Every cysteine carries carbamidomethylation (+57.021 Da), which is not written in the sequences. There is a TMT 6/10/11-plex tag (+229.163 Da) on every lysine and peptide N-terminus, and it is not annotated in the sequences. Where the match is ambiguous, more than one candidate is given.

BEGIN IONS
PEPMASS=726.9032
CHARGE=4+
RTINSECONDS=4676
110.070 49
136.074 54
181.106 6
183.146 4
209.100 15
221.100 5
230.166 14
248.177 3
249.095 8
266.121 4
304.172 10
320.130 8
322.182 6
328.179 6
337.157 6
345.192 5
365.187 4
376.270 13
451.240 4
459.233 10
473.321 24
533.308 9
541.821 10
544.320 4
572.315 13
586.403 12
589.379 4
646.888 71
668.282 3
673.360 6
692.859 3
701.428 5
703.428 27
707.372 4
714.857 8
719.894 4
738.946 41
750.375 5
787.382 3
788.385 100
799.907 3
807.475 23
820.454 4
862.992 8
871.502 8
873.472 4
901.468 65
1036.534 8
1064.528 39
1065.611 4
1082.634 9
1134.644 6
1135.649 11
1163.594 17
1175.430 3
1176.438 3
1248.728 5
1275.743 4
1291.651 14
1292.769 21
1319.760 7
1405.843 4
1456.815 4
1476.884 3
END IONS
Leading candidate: DNLTDLYVQHAIPLPQRDLPK, 99%
Chemical formula: C126[13C]8H216N32[15N]2O37
Share of listed intensity explained: 87%
Backbone bonds with an ion: 17 of 20
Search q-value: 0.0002
Source protein: Ashwin (Q922M7)
Protein positions: 47-67
Species: Mus musculus
Neutral mass: 2903.584 Da
Annotation:
110.07,H immonium
136.07,Y immonium
181.11,internal HA-CO
209.10,internal HA
230.17,cleaved tag
266.12,internal QH
322.18,internal HAI
337.16,internal QHA
345.19,b1
365.19,internal VQH
376.27,y1
459.23,b2
473.32,y2
533.31,y7-NH3++
541.82,y7++
544.32,a3
572.32,b3
586.40,y3
646.89,y9++
673.36,b4
701.43,y4
703.43,y10++
707.37,internal PLPQRD
714.86,b10++
738.95,y11++
750.38,b11++
788.39,b5
807.48,y12++
862.99,y13-NH3++
871.50,y13++
873.47,a6
901.47,b6
1036.53,a7
1064.53,b7
1065.61,y7-NH3
1082.63,y7
1163.59,b8
1275.74,y9-NH3
1291.65,b9
1292.77,y9
1405.84,y10
1476.88,y11

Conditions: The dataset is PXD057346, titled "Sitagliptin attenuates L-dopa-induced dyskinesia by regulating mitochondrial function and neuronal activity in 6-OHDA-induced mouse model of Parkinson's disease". Species: Mus musculus. Sample conditions: run type: fraction series; material: striatum; mixed conditions: vehicle + L-dopa and sitagliptin + L-dopa; fraction: fraction 07. Proteolysis was carried out with trypsin. Instrument used: Orbitrap Exploris 240. Fragmentation used: HCD.